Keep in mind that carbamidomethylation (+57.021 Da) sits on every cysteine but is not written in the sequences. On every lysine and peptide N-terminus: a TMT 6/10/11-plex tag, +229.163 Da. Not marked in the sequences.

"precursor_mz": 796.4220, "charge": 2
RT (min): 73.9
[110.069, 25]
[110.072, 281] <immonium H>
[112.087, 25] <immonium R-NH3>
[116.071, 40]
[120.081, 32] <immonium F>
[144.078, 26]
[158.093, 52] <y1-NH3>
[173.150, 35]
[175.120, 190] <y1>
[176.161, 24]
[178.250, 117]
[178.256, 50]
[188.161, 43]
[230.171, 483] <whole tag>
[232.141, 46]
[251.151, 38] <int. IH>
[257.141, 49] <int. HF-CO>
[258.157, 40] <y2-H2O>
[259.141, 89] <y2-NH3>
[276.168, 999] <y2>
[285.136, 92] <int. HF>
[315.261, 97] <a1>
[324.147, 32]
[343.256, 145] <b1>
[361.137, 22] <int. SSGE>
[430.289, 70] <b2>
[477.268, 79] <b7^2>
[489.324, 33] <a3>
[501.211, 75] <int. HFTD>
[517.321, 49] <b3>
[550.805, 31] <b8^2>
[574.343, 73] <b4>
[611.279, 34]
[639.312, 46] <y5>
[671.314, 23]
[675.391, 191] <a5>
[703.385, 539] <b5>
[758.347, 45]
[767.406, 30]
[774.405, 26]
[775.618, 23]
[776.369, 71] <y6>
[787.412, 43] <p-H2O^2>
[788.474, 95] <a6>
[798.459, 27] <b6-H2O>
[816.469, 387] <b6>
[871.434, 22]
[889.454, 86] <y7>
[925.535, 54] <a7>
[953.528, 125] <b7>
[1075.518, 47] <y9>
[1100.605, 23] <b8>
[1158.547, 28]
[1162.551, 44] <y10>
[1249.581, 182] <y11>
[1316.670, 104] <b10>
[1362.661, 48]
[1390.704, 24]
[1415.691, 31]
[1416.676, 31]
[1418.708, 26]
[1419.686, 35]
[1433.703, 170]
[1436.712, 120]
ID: LSSGEIHFTDTR
Probability: 99%
Alternatives: nothing close
Calculated monoisotopic mass: 1590.8205 Da
Precursor error: +5.6 ppm
Intensity explained: 82%
Protein match: Formamidopyrimidine-DNA glycosylase (mutM, B8FU83)
Location: 100-111
Residues whose order the peaks leave open: T9-D10

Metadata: The biological source of the sample is Desulfitobacterium hafniense DCB-2. Sample details: strain: DCB-2; material: cells; extract: OFF-Gel peptide fraction; fraction: 05. Proteins were digested with trypsin. The instrument was Orbitrap Fusion Lumos, and the fragmentation method was HCD.